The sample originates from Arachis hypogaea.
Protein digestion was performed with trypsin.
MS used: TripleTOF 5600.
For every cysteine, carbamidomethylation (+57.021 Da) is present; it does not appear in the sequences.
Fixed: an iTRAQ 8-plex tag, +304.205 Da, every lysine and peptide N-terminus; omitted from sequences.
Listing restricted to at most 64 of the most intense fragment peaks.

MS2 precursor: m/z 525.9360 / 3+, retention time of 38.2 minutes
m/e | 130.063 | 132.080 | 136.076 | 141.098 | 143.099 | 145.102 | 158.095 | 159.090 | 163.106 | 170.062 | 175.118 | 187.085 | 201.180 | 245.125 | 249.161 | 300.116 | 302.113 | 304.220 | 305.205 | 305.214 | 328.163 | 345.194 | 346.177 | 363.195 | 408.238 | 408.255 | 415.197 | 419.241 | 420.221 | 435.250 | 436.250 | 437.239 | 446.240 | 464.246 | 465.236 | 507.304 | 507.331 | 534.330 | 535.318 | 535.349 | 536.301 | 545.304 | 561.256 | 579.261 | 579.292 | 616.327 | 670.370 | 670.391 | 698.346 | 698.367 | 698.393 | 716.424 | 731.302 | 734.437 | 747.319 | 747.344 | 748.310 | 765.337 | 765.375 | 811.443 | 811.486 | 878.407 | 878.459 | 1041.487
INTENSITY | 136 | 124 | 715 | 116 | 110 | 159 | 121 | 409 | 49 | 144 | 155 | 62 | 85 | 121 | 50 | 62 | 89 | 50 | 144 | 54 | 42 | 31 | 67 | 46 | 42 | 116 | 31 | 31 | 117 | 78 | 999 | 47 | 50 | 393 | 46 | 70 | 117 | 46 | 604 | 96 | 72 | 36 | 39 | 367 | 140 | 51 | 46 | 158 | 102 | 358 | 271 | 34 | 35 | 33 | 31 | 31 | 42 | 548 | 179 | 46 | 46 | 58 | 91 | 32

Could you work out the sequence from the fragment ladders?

The precursor ion (m/z 525.9360, charge 3+) has a neutral mass of 1574.786 Da.

y ladder (C-terminus first), start = water + proton (19.018):
y1 175.118: +156.100 = R
y3 363.195: +188.077 = a gap, perhaps G + M, or S + T
y4 464.246: +101.051 = T
y5 579.261: +115.015 = D
y6 765.337: +186.076 = W
y8 1041.487: +276.150 = a gap, perhaps L/I + Y
Delta mass, final y ion to intact peptide (MH+): 534.31 = a gap, perhaps E + T, or M + V, after taking off the terminal +304.21

Starting from a proton (1.007), the b series reads from the N-terminus:
b1 436.250: +435.243 = M with the terminal +304.21
b2 535.318: +99.068 = V
b3 698.393: +163.075 = Y
b4 811.486: +113.093 = L/I

Reading, N- to C-terminus: MVYLWDT<188.077>R (unresolved stretches are given as masses). Any L could be I.

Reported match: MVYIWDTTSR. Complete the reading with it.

The gap of 188.077 is TS, calculated 188.080.
Peptide mass: 1574.807 Da (calculated).

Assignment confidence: firm
Fragment assignments: 136.076 is imm. Y | 158.095 is y1-17 | 159.090 is imm. W | 175.118 is y1 | 245.125 is y2-17 | 302.113 is internal WD | 305.214 is whole tag | 345.194 is y3-18 | 346.177 is y3-17 | 363.195 is y3 | 408.255 is a1 | 415.197 is internal IWD | 436.250 is b1 | 446.240 is y4-18 | 464.246 is y4 | 507.331 is a2 | 535.318 is b2 | 561.256 is y5-18 | 579.261 is y5 | 670.391 is a3 | 698.393 is b3 | 747.344 is y6-18 | 748.310 is y6-17 | 765.337 is y6 | 811.486 is b4 | 878.459 is y7 | 1041.487 is y8